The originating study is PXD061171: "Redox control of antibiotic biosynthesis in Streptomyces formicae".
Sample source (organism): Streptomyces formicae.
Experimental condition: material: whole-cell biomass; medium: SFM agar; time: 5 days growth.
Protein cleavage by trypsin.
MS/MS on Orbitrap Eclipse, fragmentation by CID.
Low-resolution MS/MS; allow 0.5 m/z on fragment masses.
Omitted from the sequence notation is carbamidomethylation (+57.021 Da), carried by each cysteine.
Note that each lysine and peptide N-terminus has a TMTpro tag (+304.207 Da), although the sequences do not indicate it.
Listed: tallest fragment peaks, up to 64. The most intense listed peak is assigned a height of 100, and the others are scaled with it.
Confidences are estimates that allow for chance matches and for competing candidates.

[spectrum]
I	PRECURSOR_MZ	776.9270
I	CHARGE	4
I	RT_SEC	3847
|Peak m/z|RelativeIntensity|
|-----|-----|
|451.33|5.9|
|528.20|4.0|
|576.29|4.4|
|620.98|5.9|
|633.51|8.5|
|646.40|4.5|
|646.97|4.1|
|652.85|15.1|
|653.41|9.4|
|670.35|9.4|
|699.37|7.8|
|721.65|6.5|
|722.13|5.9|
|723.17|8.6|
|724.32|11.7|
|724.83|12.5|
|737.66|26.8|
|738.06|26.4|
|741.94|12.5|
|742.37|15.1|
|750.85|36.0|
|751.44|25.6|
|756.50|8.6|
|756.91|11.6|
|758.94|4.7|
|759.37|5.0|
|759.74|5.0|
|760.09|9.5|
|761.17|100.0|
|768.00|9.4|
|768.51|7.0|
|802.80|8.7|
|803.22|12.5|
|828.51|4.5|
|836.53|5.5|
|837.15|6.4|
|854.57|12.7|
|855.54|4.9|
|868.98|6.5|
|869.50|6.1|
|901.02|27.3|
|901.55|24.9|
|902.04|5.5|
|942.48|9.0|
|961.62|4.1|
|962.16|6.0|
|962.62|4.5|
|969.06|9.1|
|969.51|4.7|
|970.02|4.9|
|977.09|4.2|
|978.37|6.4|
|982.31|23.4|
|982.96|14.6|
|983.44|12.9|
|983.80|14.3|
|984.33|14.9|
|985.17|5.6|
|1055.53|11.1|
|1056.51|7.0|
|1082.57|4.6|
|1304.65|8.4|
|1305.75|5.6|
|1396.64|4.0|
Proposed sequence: GITYDSGGISLKPAGHNETM[+15.9949]K
Probability: 99%
PTMs: oxidation on M20 | Formula: C117[13C]21H225N29[15N]6O42S | Intensity explained: 24% | Protein's organism: Streptomyces formicae | Precursor neutral mass: 3103.679 Da
Explained peaks:
  451.33 y1
  576.29 b3
  652.85 y9^2
  699.37 y3
  751.44 y16^3
  760.09 b17^3
  828.51 y4
  854.57 b5
  855.54 b5 13C
  868.98 y10^2
  901.02 b12^2
  942.48 y5
  969.06 y12^2
  1055.53 b8
  1056.51 b8 13C
  1304.65 y9
  1305.75 y9 13C